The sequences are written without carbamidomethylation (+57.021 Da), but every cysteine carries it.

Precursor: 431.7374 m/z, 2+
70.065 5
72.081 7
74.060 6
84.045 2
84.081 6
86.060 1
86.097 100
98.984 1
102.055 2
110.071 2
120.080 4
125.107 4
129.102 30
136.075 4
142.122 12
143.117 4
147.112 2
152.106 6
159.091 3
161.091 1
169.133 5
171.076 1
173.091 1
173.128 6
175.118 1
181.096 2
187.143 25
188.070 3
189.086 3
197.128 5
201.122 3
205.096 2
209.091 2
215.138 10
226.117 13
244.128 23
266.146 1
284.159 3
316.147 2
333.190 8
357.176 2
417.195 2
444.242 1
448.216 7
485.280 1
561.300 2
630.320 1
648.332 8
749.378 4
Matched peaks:
y1 +W	205.096
y2 +K	333.190
y3 +D	448.216
y4 +I	561.300
y5 +S	648.332
y6 +T	749.378
b2 +LT	215.138
y5-H2O	630.320
b2-H2O	197.128
b3-H2O	284.159
a2	187.143
int. TS-CO	161.091
int. TS-H2O	171.076
int. SI-CO	173.128
int. TS	189.086
int. SI	201.122
int. DK	244.128
int. SID	316.147
int. TSID	417.195
int. SIDK	444.242
Imm-T	74.060
Imm-K-NH3	84.081
Imm-L/I	86.097
Imm-W	159.091
Rank 1: LTSIDKW [0.99]
PTMs: none; Molecular formula: C40H63N9O12; Error: +0.7 ppm; Matched intensity: 67%; Cleavages seen: 6 of 6; Order taken from the database: none

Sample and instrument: Conditions of this sample: material: liver. Proteolysis was carried out with trypsin. Spectra were acquired by HCD fragmentation.